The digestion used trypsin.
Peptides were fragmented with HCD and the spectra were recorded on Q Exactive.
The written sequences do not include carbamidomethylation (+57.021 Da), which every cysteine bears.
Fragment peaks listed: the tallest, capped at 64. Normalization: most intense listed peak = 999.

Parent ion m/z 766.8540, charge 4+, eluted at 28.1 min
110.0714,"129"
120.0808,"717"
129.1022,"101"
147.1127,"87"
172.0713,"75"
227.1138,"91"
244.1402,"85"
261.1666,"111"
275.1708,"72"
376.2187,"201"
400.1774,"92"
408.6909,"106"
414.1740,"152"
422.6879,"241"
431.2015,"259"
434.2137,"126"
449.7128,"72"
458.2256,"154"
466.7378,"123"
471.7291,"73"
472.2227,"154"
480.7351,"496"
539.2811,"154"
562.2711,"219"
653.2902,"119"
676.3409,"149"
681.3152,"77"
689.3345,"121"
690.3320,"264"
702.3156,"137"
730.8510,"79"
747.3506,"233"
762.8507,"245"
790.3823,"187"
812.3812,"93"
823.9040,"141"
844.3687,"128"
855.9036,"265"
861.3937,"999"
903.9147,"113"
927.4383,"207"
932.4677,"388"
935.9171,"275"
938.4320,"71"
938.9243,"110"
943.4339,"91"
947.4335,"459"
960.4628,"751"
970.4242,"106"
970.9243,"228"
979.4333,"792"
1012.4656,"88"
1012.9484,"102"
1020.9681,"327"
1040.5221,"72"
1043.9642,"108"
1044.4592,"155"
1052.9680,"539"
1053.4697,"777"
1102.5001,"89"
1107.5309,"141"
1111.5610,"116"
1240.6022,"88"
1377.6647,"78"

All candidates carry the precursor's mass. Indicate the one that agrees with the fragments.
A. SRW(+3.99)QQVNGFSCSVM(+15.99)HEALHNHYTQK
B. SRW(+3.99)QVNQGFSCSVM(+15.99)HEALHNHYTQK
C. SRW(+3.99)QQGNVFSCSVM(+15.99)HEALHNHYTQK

(C)

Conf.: 90%
Fragment assignments: Imm-H 110.0714, Imm-F 120.0808, y1-H2O+ 129.1022, y1+ 147.1127, int GN 172.0713, b2-NH3+ 227.1138, b2+ 244.1402, y2+ 275.1708, y3+ 376.2187, b7-NH3++ 422.6879, b7++ 431.2015, b3+ 434.2137, b8-H2O++ 471.7291, b8-NH3++ 472.2227, b8++ 480.7351, y4+ 539.2811, b4+ 562.2711, y16+++ 653.2902, y5+ 676.3409, y11++ 689.3345, b5+ 690.3320, y17+++ 702.3156, y12-CH4SO++ 730.8510, b6+ 747.3506, y12++ 762.8507, y6+ 790.3823, y13++ 812.3812, y14-CH4SO++ 823.9040, b14++ 844.3687, y14++ 855.9036, b7+ 861.3937, y15-CH4SO++ 903.9147, y7+ 927.4383, a8+ 932.4677, y15++ 935.9171, b8-NH3+ 943.4339, y16-CH4SO++ 947.4335, b8+ 960.4628, y16-H2O++ 970.4242, y16-NH3++ 970.9243, y16++ 979.4333, y17-CH4SO++ 1020.9681, y8+ 1040.5221, y17-H2O++ 1043.9642, y17-NH3++ 1044.4592, y17++ 1052.9680, y17++ 13C 1053.4697, y18++ 1102.5001, b9+ 1107.5309, y9+ 1111.5610, y10+ 1240.6022, y11+ 1377.6647